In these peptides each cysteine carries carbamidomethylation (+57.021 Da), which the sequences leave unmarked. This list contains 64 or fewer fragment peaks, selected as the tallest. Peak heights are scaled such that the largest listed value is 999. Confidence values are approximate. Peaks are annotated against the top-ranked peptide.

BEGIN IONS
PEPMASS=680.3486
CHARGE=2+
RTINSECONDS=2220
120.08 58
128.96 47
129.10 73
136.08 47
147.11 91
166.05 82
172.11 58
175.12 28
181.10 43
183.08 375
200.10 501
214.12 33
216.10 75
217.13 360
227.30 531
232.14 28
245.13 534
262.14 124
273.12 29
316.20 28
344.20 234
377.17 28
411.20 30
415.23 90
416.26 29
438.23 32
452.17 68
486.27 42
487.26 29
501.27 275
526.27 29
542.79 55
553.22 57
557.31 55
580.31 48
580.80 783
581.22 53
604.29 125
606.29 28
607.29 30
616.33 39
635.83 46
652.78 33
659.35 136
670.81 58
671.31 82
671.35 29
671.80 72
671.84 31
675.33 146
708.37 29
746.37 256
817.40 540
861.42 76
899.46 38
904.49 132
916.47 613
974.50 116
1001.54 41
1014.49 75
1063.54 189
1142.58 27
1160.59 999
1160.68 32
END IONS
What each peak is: {"120.08": "Imm-F", "129.10": "y1-H2O", "147.11": "y1", "172.11": "a2", "183.08": "b2-NH3", "200.10": "b2", "214.12": "int. AAA", "217.13": "int. PF-CO", "245.13": "int. PF", "262.14": "y2", "344.20": "int. PFV", "377.17": "y3", "415.23": "int. PFVA", "486.27": "int. PFVAA", "526.27": "b5-NH3", "557.31": "int. PFVAAA", "580.80": "y11++", "604.29": "y5", "635.83": "y12-H2O++", "675.33": "y6", "746.37": "y7", "817.40": "y8", "916.47": "y9", "1063.54": "y10", "1142.58": "y11-H2O", "1160.59": "y11"}
ID: AQPFVAAANIDDK, very strong, 99%
Theoretical neutral mass: 1358.6830 Da
Precursor mass error: -0.3 ppm
Measured neutral mass: 1358.683 Da

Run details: The sample was taken from Homo sapiens. The protein sample was treated with trypsin for digestion. Instrument: Orbitrap Exploris 480; fragmentation: HCD.